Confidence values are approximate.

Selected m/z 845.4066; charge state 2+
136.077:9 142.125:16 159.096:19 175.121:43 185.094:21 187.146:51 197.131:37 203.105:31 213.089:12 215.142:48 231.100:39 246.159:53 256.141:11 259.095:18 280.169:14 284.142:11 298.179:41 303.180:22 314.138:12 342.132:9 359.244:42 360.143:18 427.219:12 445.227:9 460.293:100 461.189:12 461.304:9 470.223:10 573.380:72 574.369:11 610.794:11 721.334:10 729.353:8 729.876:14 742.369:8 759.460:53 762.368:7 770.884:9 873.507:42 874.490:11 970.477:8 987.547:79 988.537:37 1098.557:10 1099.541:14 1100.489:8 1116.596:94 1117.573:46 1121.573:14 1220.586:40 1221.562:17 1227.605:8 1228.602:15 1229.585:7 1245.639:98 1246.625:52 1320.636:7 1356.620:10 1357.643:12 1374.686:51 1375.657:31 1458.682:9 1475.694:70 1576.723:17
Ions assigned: 175.121 y1 | 303.180 y2 | 1220.586 y10 | 610.794 y10^2 | 284.142 b2 | 470.223 b3 | 159.096 Imm-W
Putative peptide: WPWPQNFQTSDQR
Conf.: 0.40
Alternative assignments: none

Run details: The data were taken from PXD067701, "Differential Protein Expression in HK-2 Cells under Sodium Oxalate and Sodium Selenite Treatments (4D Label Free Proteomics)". Biological source: Homo sapiens. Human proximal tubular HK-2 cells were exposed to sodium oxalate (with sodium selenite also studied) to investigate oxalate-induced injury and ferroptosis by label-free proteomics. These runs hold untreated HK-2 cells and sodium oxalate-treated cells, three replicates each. Experimental condition: strain: HK-2; material: cells. Proteins were proteolysed with trypsin. Fragmentation was carried out by HCD, with Q Exactive as the instrument.